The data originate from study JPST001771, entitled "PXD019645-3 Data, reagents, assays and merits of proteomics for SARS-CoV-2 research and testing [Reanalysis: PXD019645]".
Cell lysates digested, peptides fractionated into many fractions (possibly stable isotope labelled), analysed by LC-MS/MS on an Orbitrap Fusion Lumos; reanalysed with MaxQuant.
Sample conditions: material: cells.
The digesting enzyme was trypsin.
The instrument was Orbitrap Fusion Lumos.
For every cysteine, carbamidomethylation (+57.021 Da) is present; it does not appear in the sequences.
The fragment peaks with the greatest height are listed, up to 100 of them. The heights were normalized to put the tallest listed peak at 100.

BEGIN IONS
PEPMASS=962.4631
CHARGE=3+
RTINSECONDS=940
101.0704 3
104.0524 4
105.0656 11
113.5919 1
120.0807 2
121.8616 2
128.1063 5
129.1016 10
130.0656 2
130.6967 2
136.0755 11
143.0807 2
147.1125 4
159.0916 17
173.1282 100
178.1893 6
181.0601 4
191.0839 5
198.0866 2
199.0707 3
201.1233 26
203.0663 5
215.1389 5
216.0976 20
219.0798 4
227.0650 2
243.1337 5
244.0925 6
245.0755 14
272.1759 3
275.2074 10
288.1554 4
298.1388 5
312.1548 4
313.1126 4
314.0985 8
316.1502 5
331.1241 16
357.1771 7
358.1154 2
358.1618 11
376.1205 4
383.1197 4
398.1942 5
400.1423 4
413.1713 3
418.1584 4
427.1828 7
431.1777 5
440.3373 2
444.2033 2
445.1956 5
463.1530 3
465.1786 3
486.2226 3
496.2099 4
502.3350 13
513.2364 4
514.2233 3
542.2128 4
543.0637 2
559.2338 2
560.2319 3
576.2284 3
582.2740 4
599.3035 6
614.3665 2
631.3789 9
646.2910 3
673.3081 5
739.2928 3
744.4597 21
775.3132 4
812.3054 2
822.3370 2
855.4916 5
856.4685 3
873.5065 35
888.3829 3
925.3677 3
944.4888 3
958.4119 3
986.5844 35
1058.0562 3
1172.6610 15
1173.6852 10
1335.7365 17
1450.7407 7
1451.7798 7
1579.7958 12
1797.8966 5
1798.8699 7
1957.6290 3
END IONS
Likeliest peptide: SISQDSLDELSMEDYWIELENIKK
Confidence: almost certain, 99%
Alternative assignments: -
Modifications: none
Calculated mass: 2884.3688 Da
Bonds covered: 14 of 23
Labelled peaks: 101.0704 is immonium Q, 104.0524 is immonium M, 129.1016 is y1-H2O, 136.0755 is immonium Y, 147.1125 is y1, 159.0916 is immonium W, 173.1282 is a2, 191.0839 is internal-SM-CO, 198.0866 is internal-SQ-H2O, 201.1233 is b2, 203.0663 is internal-DS, 215.1389 is internal-EL-CO, 216.0976 is internal-SQ, 219.0798 is internal-SM, 227.0650 is internal-DE-H2O, 243.1337 is internal-EL, 244.0925 is internal-QD, 245.0755 is internal-DE, 275.2074 is y2, 288.1554 is b3, 298.1388 is internal-DSL-H2O, 313.1126 is internal-SQD-H2O, 316.1502 is internal-DSL, 331.1241 is internal-SQD, 357.1771 is internal-LEN, 358.1618 is internal-LDE, 418.1584 is internal-SQDS, 431.1777 is internal-DSLD, 445.1956 is internal-SLDE, 465.1786 is internal-DYW, 486.2226 is internal-ELEN, 502.3350 is y4, 513.2364 is b5-H2O, 631.3789 is y5, 744.4597 is y6, 855.4916 is y7-H2O, 856.4685 is y7-NH3, 873.5065 is y7, 958.4119 is b9-NH3, 986.5844 is y8, 1172.6610 is y9, 1335.7365 is y10, 1450.7407 is y11, 1579.7958 is y12, 1797.8966 is y14